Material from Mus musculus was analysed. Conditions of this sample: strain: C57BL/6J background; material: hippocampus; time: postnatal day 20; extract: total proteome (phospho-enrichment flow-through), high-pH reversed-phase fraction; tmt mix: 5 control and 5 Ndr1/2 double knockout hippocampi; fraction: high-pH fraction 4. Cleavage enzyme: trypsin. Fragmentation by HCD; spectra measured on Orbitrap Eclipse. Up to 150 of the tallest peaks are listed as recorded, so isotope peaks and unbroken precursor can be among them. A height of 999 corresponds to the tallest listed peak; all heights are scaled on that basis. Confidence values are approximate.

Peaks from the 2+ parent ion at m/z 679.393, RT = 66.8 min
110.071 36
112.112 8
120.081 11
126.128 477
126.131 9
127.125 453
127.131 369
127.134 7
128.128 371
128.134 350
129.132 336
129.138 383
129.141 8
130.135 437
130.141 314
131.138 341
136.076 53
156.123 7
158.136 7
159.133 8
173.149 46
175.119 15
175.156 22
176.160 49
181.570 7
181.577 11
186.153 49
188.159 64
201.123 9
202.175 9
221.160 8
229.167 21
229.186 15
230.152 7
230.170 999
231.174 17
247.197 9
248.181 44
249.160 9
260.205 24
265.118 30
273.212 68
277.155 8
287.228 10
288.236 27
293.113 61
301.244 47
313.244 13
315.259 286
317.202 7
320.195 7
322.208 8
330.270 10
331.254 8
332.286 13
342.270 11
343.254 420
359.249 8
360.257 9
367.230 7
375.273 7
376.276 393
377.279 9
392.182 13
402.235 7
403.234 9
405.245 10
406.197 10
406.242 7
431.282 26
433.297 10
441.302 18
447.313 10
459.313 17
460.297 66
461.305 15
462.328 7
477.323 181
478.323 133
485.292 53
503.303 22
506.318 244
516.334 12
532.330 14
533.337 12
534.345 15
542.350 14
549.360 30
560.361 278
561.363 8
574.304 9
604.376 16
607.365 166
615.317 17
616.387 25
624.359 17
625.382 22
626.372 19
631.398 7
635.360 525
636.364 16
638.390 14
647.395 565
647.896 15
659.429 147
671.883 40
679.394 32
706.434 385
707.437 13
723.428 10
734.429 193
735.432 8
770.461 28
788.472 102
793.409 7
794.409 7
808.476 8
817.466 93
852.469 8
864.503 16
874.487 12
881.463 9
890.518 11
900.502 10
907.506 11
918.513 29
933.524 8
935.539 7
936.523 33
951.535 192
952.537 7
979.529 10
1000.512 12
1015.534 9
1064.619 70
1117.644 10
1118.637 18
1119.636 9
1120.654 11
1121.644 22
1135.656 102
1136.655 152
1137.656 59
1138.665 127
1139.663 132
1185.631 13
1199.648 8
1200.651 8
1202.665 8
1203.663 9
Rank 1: (tmt)-LYEVM(ox)TK(tmt)
Probability: 0.99
Modified residues: a TMT 6/10/11-plex tag on the N-terminus, oxidation on M5 and a TMT 6/10/11-plex tag on K7; Chemical formula: C56[13C]8H106N10[15N]2O17S; Theoretical neutral mass: 1356.7729 Da; Stretches of unproven order: none
Peak labels: 126.128: reporter ion, 126.131: reporter ion, 127.125: reporter ion, 127.131: reporter ion, 127.134: reporter ion, 128.128: reporter ion, 128.134: reporter ion, 129.132: reporter ion, 129.138: reporter ion, 129.141: reporter ion, 130.135: reporter ion, 130.141: reporter ion, 131.138: reporter ion, 136.076: imm Y, 230.170: tag ion, 231.174: tag ion M+1, 315.259: a1, 343.254: b1, 359.249: y1-NH3, 376.276: y1, 377.279: y1 M+1, 392.182: int. YEV, 459.313: y2-H2O, 460.297: y2-NH3, 461.305: y2-NH3 M+1, 477.323: y2, 506.318: b2, 560.361: y3-CH4SO, 561.363: y3-CH4SO M+1, 607.365: a3, 624.359: y3, 635.360: b3, 636.364: b3 M+1, 647.395: precursor-CH4SO 2+, 647.896: precursor-CH4SO 2+ M+1, 659.429: y4-CH4SO, 679.394: precursor 2+, 706.434: a4, 707.437: a4 M+1, 723.428: y4, 734.429: b4, 735.432: b4 M+1, 788.472: y5-CH4SO, 817.466: b5-CH4SO, 852.469: y5, 881.463: b5, 918.513: b6-CH4SO, 951.535: y6-CH4SO, 952.537: y6-CH4SO M+1, 1015.534: y6